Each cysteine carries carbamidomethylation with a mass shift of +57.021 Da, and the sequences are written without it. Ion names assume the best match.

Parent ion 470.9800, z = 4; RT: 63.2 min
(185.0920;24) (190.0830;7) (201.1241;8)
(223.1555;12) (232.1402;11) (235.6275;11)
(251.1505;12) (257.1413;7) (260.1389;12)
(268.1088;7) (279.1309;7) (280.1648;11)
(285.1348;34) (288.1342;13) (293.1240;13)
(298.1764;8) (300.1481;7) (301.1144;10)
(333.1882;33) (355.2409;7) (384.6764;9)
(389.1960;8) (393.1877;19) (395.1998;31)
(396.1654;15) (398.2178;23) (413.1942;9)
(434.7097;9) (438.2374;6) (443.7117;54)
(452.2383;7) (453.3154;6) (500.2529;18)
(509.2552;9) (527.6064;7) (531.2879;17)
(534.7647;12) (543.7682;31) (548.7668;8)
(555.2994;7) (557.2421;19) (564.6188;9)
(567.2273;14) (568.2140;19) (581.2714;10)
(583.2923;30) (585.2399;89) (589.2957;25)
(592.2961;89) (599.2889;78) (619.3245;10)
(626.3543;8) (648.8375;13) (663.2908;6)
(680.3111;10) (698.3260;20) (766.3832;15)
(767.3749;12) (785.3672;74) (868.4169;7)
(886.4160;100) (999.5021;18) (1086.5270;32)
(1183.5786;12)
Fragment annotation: 886.4160: y7; 592.2961: y10^2+; 585.2399: b5; 599.2889: y5; 785.3672: y6; 443.7117: y7^2+; 285.1348: internal-FH; 333.1882: y3; 1086.5270: y9; 543.7682: y9^2+; 395.1998: y10^3+; 583.2923: y10-H2O^2+; 589.2957: y15^3+; 185.0920: internal-PS; 398.2178: internal-FHI; 698.3260: b6; 568.2140: b5-NH3; 557.2421: a5; 393.1877: y6^2+; 500.2529: y8^2+; 999.5021: y8; 567.2273: b5-H2O; 288.1342: internal-TW; 648.8375: y11^2+; 293.1240: b5^2+; 260.1389: internal-TW-CO; 534.7647: y9-H2O^2+; 1183.5786: y10; 223.1555: internal-HI-CO; 251.1505: internal-HI; 280.1648: internal-IPS-H2O; 235.6275: y4^2+; 232.1402: y2; 301.1144: b3; 680.3111: b6-H2O; 384.6764: y6-NH3^2+; 434.7097: y7-H2O^2+; 413.1942: internal-QFH; 298.1764: internal-IPS; 201.1241: internal-SI; 527.6064: y13^3+; 257.1413: internal-FH-CO; 452.2383: y4-H2O; 300.1481: y5^2+
Suggested sequence: N(deam)GQFHIPSITWEHTGR
Chance of being right: 80%
Lower-ranked matches: NGQ(deam)FHIPSITWEHTGR [15%]
Precursor neutral mass: 1879.891 Da

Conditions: organism=Homo sapiens. Sample conditions: material: exosomes (extracellular vesicles) from AML blasts; clinical group: acute myeloid leukemia; method: LC-MS/MS, Q Exactive. The peptides result from digestion with trypsin. For these spectra the fragmentation method was HCD.